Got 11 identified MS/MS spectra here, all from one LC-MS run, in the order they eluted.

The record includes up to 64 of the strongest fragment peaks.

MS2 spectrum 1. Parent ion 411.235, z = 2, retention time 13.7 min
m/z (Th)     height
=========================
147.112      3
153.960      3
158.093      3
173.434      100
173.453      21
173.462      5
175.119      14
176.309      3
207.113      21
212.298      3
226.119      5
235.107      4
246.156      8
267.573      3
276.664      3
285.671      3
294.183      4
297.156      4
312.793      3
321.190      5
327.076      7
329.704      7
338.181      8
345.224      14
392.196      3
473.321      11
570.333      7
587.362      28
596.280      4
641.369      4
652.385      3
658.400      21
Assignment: YANKVAR
Posterior probability: 99%
PTMs: none | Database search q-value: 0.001 | Taxon: Clostridioides difficile
Peak identities: y1-NH3 (158.093); y1 (175.119); a2 (207.113); b2 (235.107); y2 (246.156); y5-NH3++ (285.671); y5++ (294.183); y6-NH3++ (321.190); y6++ (329.704); y3 (345.224); y4 (473.321); y5-NH3 (570.333); y5 (587.362); y6-NH3 (641.369); y6 (658.400)

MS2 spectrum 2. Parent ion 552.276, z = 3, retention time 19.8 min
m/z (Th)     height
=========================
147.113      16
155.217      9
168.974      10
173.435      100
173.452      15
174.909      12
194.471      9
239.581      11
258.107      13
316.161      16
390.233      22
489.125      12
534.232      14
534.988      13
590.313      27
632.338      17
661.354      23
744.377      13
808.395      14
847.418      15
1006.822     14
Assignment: KSTPFASQM(ox)AAETAAK
Posterior probability: 90%
PTMs: oxidation on M9 | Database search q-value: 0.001 | Taxon: Clostridioides difficile
Peak identities: y1 (147.113); y4 (390.233); y6 (590.313); b6 (632.338); y7 (661.354); y8 (808.395); b8 (847.418)

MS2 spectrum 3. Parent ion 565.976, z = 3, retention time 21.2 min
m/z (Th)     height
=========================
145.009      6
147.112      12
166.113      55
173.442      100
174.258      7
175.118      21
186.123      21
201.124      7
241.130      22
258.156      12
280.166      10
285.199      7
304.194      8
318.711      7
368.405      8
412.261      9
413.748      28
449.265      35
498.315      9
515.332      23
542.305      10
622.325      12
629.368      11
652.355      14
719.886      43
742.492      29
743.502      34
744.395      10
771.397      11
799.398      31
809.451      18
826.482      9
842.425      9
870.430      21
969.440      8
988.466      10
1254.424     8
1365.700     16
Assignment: TRPVESEAPGIIDRR
Posterior probability: 90%
PTMs: none | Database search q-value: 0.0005 | Taxon: Clostridioides difficile
Peak identities: y2++ (166.113); y1 (175.118); b2-NH3 (241.130); b2 (258.156); y4++ (280.166); y7++ (413.748); y8++ (449.265); y4-NH3 (542.305); y13++ (719.886); a7 (771.397); b7 (799.398); y7-NH3 (809.451); y7 (826.482); b8 (870.430); b13 (1365.700)

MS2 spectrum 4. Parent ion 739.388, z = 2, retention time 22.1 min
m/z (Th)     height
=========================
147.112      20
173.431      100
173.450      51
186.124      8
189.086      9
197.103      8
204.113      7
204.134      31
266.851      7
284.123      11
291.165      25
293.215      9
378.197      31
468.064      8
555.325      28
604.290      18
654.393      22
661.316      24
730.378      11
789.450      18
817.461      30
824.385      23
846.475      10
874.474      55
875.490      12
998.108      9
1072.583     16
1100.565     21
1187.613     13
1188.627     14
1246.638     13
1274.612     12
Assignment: GRIVEVYGPESSGK
Posterior probability: 99%
PTMs: none | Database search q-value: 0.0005 | Taxon: Clostridioides difficile
Peak identities: y1 (147.112); y2-H2O (186.124); b2-NH3 (197.103); y2 (204.134); int(GPE) (284.123); y3 (291.165); y4 (378.197); b5 (555.325); y6 (604.290); b6 (654.393); y7 (661.316); prec-H2O++ (730.378); b7 (817.461); y8 (824.385); b8 (874.474); a10 (1072.583); b10 (1100.565); b11 (1187.613); y12-H2O (1246.638); b12 (1274.612)

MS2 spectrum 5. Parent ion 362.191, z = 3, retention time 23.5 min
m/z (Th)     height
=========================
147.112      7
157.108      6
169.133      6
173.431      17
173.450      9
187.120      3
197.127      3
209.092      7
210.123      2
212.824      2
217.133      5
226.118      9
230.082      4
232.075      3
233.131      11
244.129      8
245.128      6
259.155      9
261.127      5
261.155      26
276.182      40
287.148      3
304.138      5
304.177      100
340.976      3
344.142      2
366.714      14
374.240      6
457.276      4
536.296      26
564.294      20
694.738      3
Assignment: RFPYM(ox)INK
Posterior probability: 99%
PTMs: oxidation on M5 | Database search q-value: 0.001 | Taxon: Clostridioides difficile
Peak identities: y1 (147.112); int(FP-CO) (217.133); int(M(ox)I-CO) (233.131); y2-NH3 (244.129); int(FP) (245.128); int(M(ox)I) (261.127); y2 (261.155); a2 (276.182); b2-NH3 (287.148); b2 (304.177); y3 (374.240); y4-CH4SO (457.276); a4 (536.296); b4 (564.294)

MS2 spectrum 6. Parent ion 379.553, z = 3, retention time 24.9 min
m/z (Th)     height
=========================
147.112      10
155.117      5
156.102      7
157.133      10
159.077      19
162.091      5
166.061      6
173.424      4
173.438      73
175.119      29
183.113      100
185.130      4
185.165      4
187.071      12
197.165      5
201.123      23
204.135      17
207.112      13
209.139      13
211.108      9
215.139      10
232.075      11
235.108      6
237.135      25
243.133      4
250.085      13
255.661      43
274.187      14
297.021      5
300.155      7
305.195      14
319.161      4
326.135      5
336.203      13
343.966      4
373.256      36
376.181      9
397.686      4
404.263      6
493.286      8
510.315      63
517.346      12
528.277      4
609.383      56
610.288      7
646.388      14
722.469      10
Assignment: EVDAIVHVVR
Posterior probability: 99%
PTMs: none | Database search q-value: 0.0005 | Taxon: Clostridioides difficile
Peak identities: int(AI-CO) (157.133); int(DA-CO) (159.077); y1 (175.119); int(AI) (185.130); int(DA) (187.071); a2 (201.123); int(VH-CO) (209.139); b2-H2O (211.108); int(VH) (237.135); y4++ (255.661); y2 (274.187); int(DAI) (300.155); y5++ (305.195); b3-H2O (326.135); int(VHV) (336.203); y3 (373.256); y4-NH3 (493.286); y4 (510.315); y5 (609.383); y6 (722.469)

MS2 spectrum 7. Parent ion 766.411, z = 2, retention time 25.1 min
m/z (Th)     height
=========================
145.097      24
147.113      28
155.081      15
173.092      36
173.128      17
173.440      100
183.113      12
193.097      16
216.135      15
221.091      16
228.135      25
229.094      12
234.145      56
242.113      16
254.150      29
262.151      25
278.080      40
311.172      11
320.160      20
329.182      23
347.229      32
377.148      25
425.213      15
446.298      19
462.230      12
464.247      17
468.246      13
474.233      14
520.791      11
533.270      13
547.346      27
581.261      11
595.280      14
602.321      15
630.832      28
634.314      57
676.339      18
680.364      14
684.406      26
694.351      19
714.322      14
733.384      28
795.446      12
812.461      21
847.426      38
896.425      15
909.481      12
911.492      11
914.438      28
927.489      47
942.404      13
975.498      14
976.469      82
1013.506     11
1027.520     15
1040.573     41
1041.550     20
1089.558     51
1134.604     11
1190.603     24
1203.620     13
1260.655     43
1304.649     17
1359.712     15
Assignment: ATVGYLDQHTVLSK
Posterior probability: 99%
PTMs: none | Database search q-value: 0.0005 | Taxon: Clostridioides difficile
Peak identities: a2 (145.097); y1 (147.113); b2-H2O (155.081); b2 (173.092); int(GY-CO) (193.097); y2-H2O (216.135); int(GY) (221.091); y2 (234.145); b3-H2O (254.150); b4-H2O (311.172); int(VGY) (320.160); b4 (329.182); y3 (347.229); y4 (446.298); y8++ (464.247); b5-H2O (474.233); y9++ (520.791); y5 (547.346); y10++ (602.321); y11++ (630.832); y12++ (680.364); y6 (684.406); y7 (812.461); y8-H2O (909.481); y8 (927.489); y9 (1040.573); y11 (1260.655); y12 (1359.712)

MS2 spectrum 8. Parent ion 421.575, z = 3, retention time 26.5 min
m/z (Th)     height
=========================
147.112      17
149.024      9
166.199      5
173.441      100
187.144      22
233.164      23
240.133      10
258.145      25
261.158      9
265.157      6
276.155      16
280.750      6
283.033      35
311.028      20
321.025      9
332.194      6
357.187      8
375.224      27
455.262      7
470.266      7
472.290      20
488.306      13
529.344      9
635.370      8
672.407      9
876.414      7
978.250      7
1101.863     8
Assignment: GNKGISAFIVEK
Posterior probability: 99%
PTMs: none | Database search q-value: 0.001 | Taxon: Clostridioides difficile
Peak identities: y1 (147.112); y2-H2O (258.145); y2 (276.155); int(AFI) (332.194); b4 (357.187); y3 (375.224); b5 (470.266); y4 (488.306); y5 (635.370)

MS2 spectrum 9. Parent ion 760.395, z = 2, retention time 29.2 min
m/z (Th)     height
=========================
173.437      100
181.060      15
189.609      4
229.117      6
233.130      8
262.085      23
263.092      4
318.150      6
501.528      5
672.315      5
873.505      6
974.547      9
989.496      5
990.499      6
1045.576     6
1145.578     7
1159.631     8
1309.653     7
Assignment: NM(ox)VNATIEGLNSLK
Posterior probability: 90%
PTMs: oxidation on M2 | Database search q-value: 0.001 | Taxon: Clostridioides difficile
Peak identities: b2 (262.085); y8 (873.505); y9 (974.547); y10 (1045.576); y11 (1159.631)

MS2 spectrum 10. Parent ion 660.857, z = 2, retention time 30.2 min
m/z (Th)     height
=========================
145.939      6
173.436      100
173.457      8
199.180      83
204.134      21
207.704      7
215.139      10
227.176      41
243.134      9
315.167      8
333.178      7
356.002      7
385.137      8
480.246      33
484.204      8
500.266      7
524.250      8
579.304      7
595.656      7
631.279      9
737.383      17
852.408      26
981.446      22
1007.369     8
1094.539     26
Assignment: LILEDGTVFEGK
Posterior probability: 99%
PTMs: none | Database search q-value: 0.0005 | Taxon: Clostridioides difficile
Peak identities: a2 (199.180); y2 (204.134); int(LE-CO) (215.139); b2 (227.176); int(LE) (243.134); y3-H2O (315.167); y3 (333.178); y4 (480.246); y7 (737.383); y8 (852.408); y9 (981.446); y10 (1094.539)

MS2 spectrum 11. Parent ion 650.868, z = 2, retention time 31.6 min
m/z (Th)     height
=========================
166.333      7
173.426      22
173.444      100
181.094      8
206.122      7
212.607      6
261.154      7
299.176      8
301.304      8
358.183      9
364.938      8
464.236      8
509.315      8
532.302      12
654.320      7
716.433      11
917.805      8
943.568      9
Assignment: M(ox)PLNLAILGTNK
Posterior probability: 90%
PTMs: oxidation on M1 | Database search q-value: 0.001 | Taxon: Clostridioides difficile
Peak identities: y2 (261.154); b3 (358.183); y5 (532.302); y7 (716.433); y9 (943.568)

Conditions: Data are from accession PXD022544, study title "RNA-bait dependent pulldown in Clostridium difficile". Material from Clostridioides difficile 630 was analysed. Sample conditions: strain: 630; material: cell lysate; extract: RNA-bait pull-down eluate (streptavidin beads). The peptides result from digestion with trypsin. Instrument = Orbitrap Fusion; fragmentation = HCD.